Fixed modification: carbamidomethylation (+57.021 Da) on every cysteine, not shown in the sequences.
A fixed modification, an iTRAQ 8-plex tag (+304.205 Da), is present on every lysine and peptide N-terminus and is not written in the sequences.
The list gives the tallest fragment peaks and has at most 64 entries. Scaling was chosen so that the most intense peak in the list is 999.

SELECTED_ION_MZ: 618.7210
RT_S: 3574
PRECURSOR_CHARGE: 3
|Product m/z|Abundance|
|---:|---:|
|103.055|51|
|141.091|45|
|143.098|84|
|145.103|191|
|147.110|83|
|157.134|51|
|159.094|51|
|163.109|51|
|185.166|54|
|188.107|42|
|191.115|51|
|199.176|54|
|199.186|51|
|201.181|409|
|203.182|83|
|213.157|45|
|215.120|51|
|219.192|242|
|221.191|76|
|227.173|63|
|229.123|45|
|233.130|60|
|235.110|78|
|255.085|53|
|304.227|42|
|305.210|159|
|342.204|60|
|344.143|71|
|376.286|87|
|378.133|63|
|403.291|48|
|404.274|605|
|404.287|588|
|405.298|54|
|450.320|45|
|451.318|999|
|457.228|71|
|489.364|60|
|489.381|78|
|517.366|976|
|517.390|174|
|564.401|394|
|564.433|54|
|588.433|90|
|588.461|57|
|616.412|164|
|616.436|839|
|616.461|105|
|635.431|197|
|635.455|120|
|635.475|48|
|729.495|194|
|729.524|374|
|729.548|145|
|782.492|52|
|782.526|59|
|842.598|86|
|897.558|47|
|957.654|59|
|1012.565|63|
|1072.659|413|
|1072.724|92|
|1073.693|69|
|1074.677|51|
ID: VLVLLDDFAIK [0.99]
Mods: only the fixed ones
Chemical formula: C74[13C]14H148N18[15N]2O22
Error: -4.1 ppm
Organism: Arachis hypogaea
Order not fixed by the main ion series: none
Peaks accounted for:
y1	451.318
b2	517.366
b3	616.436
b1	404.287
b7	1072.659
y2	564.401
b4	729.524
y3	635.431
cleaved tag	305.210
a3	588.433
a1	376.286
b5	842.598
int LLDD	457.228
int LDD	344.143
y6	1012.565
int DDF	378.133
a2	489.364
int LLD	342.204
y4	782.492

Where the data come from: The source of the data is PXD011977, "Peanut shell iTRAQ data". The sample originates from Arachis hypogaea. The sample: run type: fraction series; material: shell; extract: high-pH reversed-phase peptide fraction; itraq channels: mixed treatment conditions. The digestion used trypsin. Instrument used: TripleTOF 5600.